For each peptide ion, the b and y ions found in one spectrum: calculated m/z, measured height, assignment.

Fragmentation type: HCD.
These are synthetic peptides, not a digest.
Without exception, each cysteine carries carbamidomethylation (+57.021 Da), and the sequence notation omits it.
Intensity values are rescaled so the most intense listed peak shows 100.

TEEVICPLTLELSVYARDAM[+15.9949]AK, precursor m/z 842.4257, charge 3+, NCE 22
mz 1148.090 ab 30 label y20^2+, mz 1083.568 ab 23 label y19^2+, mz 1034.034 ab 77 label y18^2+, mz 977.492 ab 100 label y17^2+, mz 941.451 ab 1 label y8, mz 897.477 ab 65 label y16^2+, mz 848.951 ab 1 label y15^2+, mz 792.409 ab 2 label y14^2+, mz 741.885 ab 2 label y13^2+, mz 732.323 ab 8 label b6
mz 685.343 ab 1 label y12^2+, mz 620.821 ab 1 label y11^2+, mz 572.293 ab 21 label b5, mz 564.279 ab 1 label y10^2+, mz 471.229 ab 1 label y8^2+, mz 459.209 ab 52 label b4, mz 436.222 ab 2 label y4, mz 360.140 ab 50 label b3, mz 231.098 ab 38 label b2, mz 147.113 ab 1 label y1

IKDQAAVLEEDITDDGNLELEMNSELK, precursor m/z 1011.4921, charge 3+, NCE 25
mz 1707.774 ab 11 label y15, mz 1541.769 ab 7 label b14, mz 1376.673 ab 19 label y12, mz 1325.695 ab 25 label b12, mz 1274.602 ab 10 label y23^2+, mz 1212.611 ab 22 label b11, mz 1205.608 ab 30 label y10, mz 1156.561 ab 9 label b21^2+, mz 1092.524 ab 100 label y9, mz 1035.497 ab 13 label b19^2+
mz 970.976 ab 33 label b18^2+, mz 963.482 ab 85 label y8, mz 914.434 ab 27 label b17^2+, mz 857.413 ab 14 label b16^2+, mz 854.391 ab 7 label y15^2+, mz 850.398 ab 63 label y7, mz 839.499 ab 30 label b8, mz 771.388 ab 7 label b14^2+, mz 726.414 ab 55 label b7, mz 721.355 ab 45 label y6
mz 627.346 ab 21 label b6, mz 606.809 ab 15 label b11^2+, mz 590.314 ab 28 label y5, mz 556.309 ab 11 label b5, mz 476.271 ab 19 label y4, mz 357.213 ab 6 label b3, mz 260.197 ab 21 label y2, mz 243.140 ab 30 label b4^2+, mz 147.113 ab 19 label y1

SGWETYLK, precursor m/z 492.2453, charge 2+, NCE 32
mz 896.451 ab 22 label y7, mz 839.430 ab 35 label y6, mz 837.378 ab 1 label b7, mz 724.294 ab 1 label b6, mz 653.350 ab 100 label y5, mz 561.230 ab 1 label b5, mz 524.308 ab 50 label y4, mz 460.183 ab 4 label b4, mz 448.729 ab 1 label y7^2+, mz 423.260 ab 18 label y3
mz 420.219 ab 13 label y6^2+, mz 331.140 ab 16 label b3, mz 260.197 ab 27 label y2, mz 147.113 ab 30 label y1, mz 145.061 ab 31 label b2

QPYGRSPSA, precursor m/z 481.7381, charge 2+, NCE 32
mz 834.410 ab 7 label y8, mz 737.358 ab 100 label y7, mz 574.294 ab 53 label y6, mz 437.214 ab 34 label b8^2+, mz 417.709 ab 12 label y8^2+, mz 369.182 ab 10 label y7^2+, mz 274.140 ab 16 label y3

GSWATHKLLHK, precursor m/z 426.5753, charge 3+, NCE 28
mz 994.547 ab 1 label b9, mz 947.578 ab 3 label y8, mz 876.541 ab 6 label y7, mz 775.494 ab 6 label y6, mz 768.379 ab 1 label b7, mz 638.435 ab 12 label y5, mz 610.849 ab 3 label y10^2+, mz 567.333 ab 96 label y9^2+, mz 566.307 ab 5 label b10^2+, mz 510.340 ab 12 label y4
mz 474.293 ab 100 label y8^2+, mz 438.774 ab 28 label y7^2+, mz 402.177 ab 1 label b4, mz 397.256 ab 7 label y3, mz 388.250 ab 17 label y6^2+, mz 331.140 ab 3 label b3, mz 319.721 ab 3 label y5^2+, mz 284.172 ab 11 label y2, mz 255.674 ab 1 label y4^2+, mz 147.113 ab 15 label y1
mz 145.061 ab 23 label b2